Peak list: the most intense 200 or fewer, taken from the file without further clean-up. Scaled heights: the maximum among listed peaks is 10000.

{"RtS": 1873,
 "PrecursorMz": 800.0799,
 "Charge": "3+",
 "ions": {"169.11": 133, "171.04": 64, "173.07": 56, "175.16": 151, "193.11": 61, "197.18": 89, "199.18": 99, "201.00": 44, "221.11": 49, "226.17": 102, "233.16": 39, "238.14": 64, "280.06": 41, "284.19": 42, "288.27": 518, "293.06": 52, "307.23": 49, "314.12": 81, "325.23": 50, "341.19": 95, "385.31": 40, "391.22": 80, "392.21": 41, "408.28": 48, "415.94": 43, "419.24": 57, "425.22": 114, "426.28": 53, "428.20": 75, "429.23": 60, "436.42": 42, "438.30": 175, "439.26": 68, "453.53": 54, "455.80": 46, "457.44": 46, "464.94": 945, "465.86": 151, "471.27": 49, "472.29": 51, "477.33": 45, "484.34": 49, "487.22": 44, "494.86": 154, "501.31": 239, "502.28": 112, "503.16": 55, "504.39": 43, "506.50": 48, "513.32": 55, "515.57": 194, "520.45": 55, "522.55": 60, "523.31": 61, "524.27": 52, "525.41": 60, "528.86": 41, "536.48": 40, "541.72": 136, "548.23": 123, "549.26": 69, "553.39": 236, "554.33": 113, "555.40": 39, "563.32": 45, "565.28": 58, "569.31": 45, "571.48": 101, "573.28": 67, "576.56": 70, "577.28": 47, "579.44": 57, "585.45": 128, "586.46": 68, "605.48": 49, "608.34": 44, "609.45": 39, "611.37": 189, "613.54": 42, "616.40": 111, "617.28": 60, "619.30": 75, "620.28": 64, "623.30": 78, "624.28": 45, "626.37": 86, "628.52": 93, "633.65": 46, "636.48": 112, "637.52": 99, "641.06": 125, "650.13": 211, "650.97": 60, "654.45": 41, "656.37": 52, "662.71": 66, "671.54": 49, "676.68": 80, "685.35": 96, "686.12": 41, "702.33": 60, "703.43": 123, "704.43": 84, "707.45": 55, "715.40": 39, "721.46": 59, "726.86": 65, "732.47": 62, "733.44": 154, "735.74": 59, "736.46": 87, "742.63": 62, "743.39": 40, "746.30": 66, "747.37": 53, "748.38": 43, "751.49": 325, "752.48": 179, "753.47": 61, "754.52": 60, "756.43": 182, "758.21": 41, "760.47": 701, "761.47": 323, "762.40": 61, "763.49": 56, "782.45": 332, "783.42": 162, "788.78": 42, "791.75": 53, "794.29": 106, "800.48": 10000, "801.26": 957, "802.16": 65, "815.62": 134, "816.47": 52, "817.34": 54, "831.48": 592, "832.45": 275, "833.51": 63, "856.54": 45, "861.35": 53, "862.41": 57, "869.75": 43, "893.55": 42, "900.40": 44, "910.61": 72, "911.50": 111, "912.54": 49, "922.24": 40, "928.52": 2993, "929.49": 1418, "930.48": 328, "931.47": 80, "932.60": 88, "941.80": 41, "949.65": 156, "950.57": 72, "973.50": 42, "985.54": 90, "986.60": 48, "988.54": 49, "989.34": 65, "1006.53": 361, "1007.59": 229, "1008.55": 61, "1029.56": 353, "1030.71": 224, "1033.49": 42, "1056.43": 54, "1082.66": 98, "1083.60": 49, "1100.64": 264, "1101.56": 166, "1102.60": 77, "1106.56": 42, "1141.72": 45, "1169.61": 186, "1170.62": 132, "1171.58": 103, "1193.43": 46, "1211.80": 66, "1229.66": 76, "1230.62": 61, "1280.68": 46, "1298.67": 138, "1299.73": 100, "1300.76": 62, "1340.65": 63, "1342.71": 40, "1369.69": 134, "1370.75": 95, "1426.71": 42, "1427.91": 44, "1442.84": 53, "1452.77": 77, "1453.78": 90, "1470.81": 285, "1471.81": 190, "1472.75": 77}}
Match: KPVIDPTPTGYEATPAGSDNVLR
Chance of being right: 99%
PTMs: none
Molecular formula: C105H168N28O36
Bonds covered: 15 of 22
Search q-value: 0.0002
Precursor neutral mass: 2397.218 Da
Order not shown by the fragments: K1-P2, V3-I4, P6-T7, P8-Y11, N20-V21
Fragment ions: 175.16 y1; 226.17 b2; 288.27 y2; 438.30 b4; 439.26 b4 M+1; 464.94 y9++; 501.31 y4; 553.39 b5; 554.33 b5 M+1; 616.40 y5; 703.43 y6; 733.44 b7-H2O; 751.49 b7; 752.48 b7 M+1; 760.47 y7; 761.47 y7 M+1; 831.48 y8; 832.45 y8 M+1; 911.50 y9-NH3; 912.54 y9-NH3 M+1; 928.52 y9; 929.49 y9 M+1; 932.60 b9-NH3; 1029.56 y10; 1030.71 y10 M+1; 1100.64 y11; 1101.56 y11 M+1; 1169.61 b11; 1170.62 b11 M+1; 1229.66 y12; 1230.62 y12 M+1; 1298.67 b12; 1299.73 b12 M+1; 1369.69 b13; 1370.75 b13 M+1; 1470.81 b14; 1471.81 b14 M+1

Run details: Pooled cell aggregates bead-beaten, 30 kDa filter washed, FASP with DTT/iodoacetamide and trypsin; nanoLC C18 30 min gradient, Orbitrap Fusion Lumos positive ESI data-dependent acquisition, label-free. Sample conditions: organism: enrichment culture (Acetobacterium wieringae and Comamonas sp.); material: cells; medium: H2/bicarbonate minimal medium; treatment: no isoprene; time: 10 days. The enzyme used for digestion was trypsin. Acquired on Orbitrap Fusion Lumos with HCD. Fragment masses are of low resolution, good to about 0.5 m/z.